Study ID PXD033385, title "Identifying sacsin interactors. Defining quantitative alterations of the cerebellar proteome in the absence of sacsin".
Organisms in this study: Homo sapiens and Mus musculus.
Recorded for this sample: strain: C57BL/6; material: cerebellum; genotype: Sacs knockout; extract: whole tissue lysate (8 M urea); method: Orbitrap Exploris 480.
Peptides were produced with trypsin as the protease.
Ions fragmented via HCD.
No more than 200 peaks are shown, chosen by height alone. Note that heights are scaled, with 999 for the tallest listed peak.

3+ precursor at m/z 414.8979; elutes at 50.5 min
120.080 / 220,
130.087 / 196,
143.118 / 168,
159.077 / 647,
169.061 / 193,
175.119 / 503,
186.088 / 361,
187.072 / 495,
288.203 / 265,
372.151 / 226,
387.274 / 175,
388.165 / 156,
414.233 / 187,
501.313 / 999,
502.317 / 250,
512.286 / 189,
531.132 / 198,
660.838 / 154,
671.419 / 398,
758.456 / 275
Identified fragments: y1 (175.119), y2 (288.203), y3 (387.274), y4 (501.313), y6 (671.419), y7 (758.456), b2 (187.072), b4 (372.151), b2-H2O (169.061), a2 (159.077), internal GQ (186.088), y4 isotope (502.317)
Candidate sequences:
1) DAGQISGLNVLR	high
PTMs: none | Error: -0.7 ppm | Precursor neutral mass: 1241.672 Da | Stretches of unproven order: D1-A2, G3-Q4, G7-L8